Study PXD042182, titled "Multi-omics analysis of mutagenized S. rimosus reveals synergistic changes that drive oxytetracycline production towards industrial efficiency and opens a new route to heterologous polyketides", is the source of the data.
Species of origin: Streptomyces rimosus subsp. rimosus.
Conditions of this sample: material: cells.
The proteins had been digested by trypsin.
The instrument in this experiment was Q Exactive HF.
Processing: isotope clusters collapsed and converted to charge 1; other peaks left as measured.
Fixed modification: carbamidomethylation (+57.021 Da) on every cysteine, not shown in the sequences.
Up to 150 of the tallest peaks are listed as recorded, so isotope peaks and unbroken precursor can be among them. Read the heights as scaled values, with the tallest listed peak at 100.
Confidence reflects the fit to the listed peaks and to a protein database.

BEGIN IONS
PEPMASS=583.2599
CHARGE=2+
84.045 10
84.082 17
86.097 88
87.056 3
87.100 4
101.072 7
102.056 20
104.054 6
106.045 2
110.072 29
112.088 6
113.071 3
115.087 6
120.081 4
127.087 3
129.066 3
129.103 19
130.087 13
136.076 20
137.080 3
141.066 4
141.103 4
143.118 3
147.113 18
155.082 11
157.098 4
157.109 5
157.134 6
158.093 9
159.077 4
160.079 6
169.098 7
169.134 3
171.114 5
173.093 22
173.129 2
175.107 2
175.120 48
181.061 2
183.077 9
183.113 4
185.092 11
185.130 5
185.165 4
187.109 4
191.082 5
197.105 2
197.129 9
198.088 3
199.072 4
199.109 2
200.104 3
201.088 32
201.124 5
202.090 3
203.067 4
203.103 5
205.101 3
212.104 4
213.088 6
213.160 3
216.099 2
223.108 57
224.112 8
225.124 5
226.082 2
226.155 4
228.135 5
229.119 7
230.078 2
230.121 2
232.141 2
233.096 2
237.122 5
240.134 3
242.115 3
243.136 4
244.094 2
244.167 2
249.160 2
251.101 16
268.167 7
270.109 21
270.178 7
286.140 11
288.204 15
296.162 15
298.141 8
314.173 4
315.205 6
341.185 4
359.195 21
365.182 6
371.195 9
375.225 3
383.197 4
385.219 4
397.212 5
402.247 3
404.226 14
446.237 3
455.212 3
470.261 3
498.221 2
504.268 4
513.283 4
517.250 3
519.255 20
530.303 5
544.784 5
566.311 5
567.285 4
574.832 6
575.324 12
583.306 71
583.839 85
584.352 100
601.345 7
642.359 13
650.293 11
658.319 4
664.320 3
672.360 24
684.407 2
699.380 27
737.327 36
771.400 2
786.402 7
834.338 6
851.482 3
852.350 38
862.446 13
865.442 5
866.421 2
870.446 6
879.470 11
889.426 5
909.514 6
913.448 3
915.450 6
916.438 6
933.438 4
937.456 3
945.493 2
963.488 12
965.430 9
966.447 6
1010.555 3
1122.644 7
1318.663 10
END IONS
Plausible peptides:
  EALDSMDTQR 99%
Theoretical neutral mass: 1164.5081 Da; Share of listed intensity explained: 28%; Backbone bonds with an ion: 7 of 9; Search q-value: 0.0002; From protein: Glycosyltransferase EpsJ (epsJ1, A0ABY3YZI3); Position in protein: 298-307; Species: Streptomyces rimosus; Order not fixed by the main ion series: E1-A2, T8-Q9
Peak identities:
- 175.120: y1
- 404.226: y3
- 519.255: y4
- 650.293: y5
- 737.327: y6
- 852.350: y7
- 965.430: y8
- 201.088: b2
- 314.173: b3
- 157.109: y1-H2O
- 158.093: y1-NH3
- 834.338: y7-H2O
- 183.077: b2-H2O
- 296.162: b3-H2O
- 498.221: b5-H2O
- 102.056: a1
- 173.093: a2
- 84.045: imm(E-H2O)
- 86.097: imm(L/I)
- 101.072: imm(Q)
- 104.054: imm(M)
- 112.088: imm(R-NH3)
- 87.100: imm(L/I) isotope
- 202.090: b2 isotope